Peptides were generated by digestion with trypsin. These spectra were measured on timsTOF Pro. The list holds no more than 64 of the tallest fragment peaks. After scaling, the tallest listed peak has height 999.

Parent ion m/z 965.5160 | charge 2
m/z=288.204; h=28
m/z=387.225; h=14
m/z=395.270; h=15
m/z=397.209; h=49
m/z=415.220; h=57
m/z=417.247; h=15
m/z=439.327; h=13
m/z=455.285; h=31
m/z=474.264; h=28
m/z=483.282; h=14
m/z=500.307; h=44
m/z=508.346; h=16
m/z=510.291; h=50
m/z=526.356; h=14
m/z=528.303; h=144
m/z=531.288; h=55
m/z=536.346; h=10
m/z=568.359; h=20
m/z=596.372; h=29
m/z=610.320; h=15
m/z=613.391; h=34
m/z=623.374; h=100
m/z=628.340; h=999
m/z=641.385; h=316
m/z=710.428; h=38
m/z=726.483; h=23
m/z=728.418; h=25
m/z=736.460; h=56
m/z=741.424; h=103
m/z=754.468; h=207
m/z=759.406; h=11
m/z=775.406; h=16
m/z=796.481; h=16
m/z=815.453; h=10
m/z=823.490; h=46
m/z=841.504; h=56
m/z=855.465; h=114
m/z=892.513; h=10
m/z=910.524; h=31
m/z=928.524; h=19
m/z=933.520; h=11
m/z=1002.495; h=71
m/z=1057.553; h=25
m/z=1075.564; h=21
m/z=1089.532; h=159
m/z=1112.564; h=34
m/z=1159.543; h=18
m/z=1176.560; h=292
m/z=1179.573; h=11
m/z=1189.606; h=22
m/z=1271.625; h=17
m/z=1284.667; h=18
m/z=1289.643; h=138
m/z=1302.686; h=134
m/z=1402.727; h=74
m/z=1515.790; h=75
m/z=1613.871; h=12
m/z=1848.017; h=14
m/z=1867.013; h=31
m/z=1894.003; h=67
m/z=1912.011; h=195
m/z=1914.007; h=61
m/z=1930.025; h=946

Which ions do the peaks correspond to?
{"288.204": "y2+ +LR", "417.247": "y3+ +E", "474.264": "y4+ +G", "531.288": "y5+ +G", "628.340": "y6+ +P", "741.424": "y7+ +L", "855.465": "y8+ +N", "1002.495": "y9+ +M[Oxidation]", "1089.532": "y10+ +S", "1176.560": "y11+ +S", "1289.643": "y12+ +L", "1402.727": "y13+ +L", "1515.790": "y14+ +L", "415.220": "b4+", "528.303": "b5+ +L", "641.385": "b6+ +L", "754.468": "b7+ +L", "841.504": "b8+ +S", "928.524": "b9+ +S", "1075.564": "b10+ +M[Oxidation]", "1189.606": "b11+ +N", "1302.686": "b12+ +L", "610.320": "y6-H2O+", "1112.564": "y11-CH4SO+", "1159.543": "y11-NH3+", "1271.625": "y12-H2O+", "397.209": "b4-H2O+", "510.291": "b5-H2O+", "623.374": "b6-H2O+", "736.460": "b7-H2O+", "823.490": "b8-H2O+", "910.524": "b9-H2O+", "1057.553": "b10-H2O+", "1284.667": "b12-H2O+", "387.225": "a4+", "500.307": "a5+", "613.391": "a6+", "933.520": "parent-CH4SO++", "1930.025": "parent+", "439.327": "VLLL internal"}

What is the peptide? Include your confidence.
LDSVLLLSSM[Oxidation]NLPGGELR (firm, 99%)